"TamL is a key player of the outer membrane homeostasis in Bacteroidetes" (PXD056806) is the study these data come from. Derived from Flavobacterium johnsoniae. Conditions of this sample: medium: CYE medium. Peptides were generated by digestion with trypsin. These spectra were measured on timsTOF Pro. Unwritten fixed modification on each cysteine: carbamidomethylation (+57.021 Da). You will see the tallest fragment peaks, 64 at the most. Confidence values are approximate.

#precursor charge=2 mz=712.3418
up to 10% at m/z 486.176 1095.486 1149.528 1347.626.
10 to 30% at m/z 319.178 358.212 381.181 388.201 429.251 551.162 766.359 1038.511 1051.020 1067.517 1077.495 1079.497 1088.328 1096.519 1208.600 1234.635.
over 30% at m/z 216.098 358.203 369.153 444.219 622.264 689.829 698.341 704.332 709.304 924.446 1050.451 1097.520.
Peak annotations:
358.212,y_3 +PNK
429.251,y_4 +A
698.341,y_7 +GPD
924.446,y_9 +PE
1095.486,y_11 +GN
1208.600,y_12 +I
216.098,b_2 +SQ
1077.495,y_11-H2O
709.304,b_7-NH3
381.181,internal PEGP
What it could be:
1. SQIGNPEGPDAPNK (90%)
Modified residues: none
Chemical formula: C59H94N18O23
Calculated monoisotopic mass: 1422.6739 Da
Precursor error: -3.4 ppm
Bond coverage: 6 of 13
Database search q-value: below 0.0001
Protein match: Fructose-bisphosphate aldolase (SAMN05444388_101478, A0A1M6QUP5)
Protein positions: 309-322
Organism: Flavobacterium johnsoniae
Measured neutral mass: 1422.669 Da